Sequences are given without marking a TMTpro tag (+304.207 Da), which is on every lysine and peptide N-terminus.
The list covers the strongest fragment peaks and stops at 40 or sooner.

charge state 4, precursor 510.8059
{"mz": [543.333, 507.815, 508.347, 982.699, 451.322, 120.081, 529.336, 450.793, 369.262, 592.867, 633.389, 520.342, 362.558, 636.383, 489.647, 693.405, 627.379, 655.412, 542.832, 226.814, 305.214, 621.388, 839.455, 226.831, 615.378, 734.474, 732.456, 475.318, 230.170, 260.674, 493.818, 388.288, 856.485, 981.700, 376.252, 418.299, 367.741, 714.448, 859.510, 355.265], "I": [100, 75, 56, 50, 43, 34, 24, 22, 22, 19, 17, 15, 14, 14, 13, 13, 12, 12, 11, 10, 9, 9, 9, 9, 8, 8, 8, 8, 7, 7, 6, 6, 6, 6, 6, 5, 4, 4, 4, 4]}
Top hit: KYNAVSNFGK (prob. 99%)
Formula: C75[13C]21H153N17[15N]6O24 | Matched intensity: 63% | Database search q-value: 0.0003 | Source protein: CDP-diacylglycerol--glycerol-3-phosphate 3-phosphatidyltransferase (pgsA, Q6MLT8) | Location: 60-69 | Order not fixed by the main ion series: none
Assigned peaks: immonium F (120.081), intact tag (305.214), b1^2 (369.262), b2^2 (450.793), y1 (451.322), b3^2 (507.815), y2 (508.347), b4^2 (543.333), b5^2 (592.867), b6-18^2 (627.379), b6^2 (636.383), y3 (655.412), b7^2 (693.405), y5-17 (839.455), y5 (856.485)

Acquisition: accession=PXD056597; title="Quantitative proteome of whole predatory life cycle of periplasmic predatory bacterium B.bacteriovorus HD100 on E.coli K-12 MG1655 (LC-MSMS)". The biological source of the sample is Bdellovibrio bacteriovorus HD100. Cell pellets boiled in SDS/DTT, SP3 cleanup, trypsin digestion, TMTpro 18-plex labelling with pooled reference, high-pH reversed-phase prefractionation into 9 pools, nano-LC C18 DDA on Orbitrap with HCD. Conditions of this sample: strain: HD100 and K-12 MG1655; material: cell pellet; genotype: wild type; medium: Ca/HEPES buffer. The digestion used trypsin. The experiment used Orbitrap Fusion Lumos as its mass spectrometer.